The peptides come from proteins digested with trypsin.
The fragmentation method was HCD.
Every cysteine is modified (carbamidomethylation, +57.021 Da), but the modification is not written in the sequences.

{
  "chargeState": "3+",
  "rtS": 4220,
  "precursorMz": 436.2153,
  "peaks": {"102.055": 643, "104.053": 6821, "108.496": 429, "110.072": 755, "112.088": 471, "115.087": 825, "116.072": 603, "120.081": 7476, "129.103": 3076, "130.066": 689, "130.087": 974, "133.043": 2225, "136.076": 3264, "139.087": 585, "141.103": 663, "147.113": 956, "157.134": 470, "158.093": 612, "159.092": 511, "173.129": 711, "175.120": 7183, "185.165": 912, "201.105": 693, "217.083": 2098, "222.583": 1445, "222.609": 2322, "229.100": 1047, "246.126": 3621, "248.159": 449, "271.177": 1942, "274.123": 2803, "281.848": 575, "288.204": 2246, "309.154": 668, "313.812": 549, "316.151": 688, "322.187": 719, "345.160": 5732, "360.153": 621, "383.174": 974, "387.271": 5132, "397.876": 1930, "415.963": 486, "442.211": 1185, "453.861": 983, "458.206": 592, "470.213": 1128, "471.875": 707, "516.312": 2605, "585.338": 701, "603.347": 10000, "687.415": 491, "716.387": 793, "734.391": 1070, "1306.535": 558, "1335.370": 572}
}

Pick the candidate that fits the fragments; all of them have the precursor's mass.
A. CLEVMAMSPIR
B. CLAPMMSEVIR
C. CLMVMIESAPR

B
Matched b and y ions by option: 3 for A, 9 for B and 2 for C.

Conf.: 99%
Fragment ions: 603.347 (y5) | 175.120 (y1) | 104.053 (Imm-M) | 345.160 (b3) | 387.271 (y3) | 246.126 (a2) | 274.123 (b2) | 516.312 (y4) | 288.204 (y2) | 133.043 (a1) | 217.083 (internal SE) | 271.177 (y2-NH3) | 442.211 (b4) | 734.391 (y6) | 229.100 (internal PM) | 716.387 (y6-H2O) | 585.338 (y5-H2O) | 201.105 (internal PM-CO) | 316.151 (internal SEV) | 102.055 (Imm-E) | 158.093 (y1-NH3) | 112.088 (Imm-R-NH3)